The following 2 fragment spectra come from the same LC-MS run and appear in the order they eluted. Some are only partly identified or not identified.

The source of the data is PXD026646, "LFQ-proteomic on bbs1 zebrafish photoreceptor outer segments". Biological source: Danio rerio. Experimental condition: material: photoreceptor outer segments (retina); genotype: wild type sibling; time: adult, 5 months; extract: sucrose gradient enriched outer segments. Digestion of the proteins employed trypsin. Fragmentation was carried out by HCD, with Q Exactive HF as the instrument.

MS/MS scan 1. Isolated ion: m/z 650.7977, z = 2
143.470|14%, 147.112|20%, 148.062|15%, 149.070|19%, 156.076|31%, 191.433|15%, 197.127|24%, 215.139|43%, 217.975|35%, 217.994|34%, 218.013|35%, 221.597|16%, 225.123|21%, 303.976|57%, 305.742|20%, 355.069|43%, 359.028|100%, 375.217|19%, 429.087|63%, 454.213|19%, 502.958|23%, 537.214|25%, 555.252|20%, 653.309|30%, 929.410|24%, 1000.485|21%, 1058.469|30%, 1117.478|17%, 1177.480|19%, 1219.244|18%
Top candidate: EIENYPTC[+57.0215]FK - 85%
Elemental formula: C58H85N13O19S; Theoretical neutral mass: 1299.5805 Da; Cleavages seen: 5 of 9; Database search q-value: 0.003; Taxon: Danio rerio
Identified fragments:
a2: 215.139
y8: 1058.469
y7: 929.410
b2-18: 225.123
y1: 147.112
y4: 555.252
y3: 454.213

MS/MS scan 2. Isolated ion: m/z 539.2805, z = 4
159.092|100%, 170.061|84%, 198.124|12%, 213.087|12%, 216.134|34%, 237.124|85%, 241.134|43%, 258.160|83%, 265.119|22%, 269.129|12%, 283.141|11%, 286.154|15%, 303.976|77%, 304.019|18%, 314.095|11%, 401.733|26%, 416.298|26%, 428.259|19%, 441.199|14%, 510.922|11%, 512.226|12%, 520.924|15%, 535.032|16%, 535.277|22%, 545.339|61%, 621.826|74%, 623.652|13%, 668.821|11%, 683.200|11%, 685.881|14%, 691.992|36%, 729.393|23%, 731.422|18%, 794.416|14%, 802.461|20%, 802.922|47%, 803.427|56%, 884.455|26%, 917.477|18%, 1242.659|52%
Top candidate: WVTYFSKPDIDAWELRK - 50% / WVTYFSKPDLDAWELRK - 50%
The sequence fits with Ile and with Leu.
Identified fragments, taking the likeliest candidate:
immonium W: 159.092
internal-TY-28: 237.124
a2: 258.160
y10^2+: 621.826
y4: 545.339
y13^2+ isotope: 803.427
y10: 1242.659
y13^2+: 802.922
internal-SK: 216.134
y14^2+: 884.455
y3: 416.298
y6^2+: 401.733
y12^2+: 729.393
internal-TY: 265.119
y6: 802.461
y5: 731.422
y7: 917.477
precursor-17^4+: 535.032
b2: 286.154
internal-PDID: 441.199
y11^2+: 685.881
y13-17^2+: 794.416
y15^3+: 623.652
internal-PD: 213.087
internal-SK-18: 198.124